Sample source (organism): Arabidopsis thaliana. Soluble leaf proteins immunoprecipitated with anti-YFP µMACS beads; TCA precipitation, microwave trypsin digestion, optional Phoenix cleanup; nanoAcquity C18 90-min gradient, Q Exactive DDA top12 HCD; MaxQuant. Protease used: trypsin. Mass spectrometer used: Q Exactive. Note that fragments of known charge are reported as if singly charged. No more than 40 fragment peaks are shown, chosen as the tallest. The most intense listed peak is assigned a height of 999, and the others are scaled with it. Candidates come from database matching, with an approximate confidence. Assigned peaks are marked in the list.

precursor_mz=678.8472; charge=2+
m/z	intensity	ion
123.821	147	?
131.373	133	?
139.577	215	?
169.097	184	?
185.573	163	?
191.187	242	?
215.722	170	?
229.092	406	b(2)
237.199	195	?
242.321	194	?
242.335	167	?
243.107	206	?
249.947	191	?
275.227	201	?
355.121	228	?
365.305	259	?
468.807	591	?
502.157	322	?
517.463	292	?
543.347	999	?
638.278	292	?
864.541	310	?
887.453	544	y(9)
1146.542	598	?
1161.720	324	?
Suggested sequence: NNIQPALTDGSAR (confidence 60%)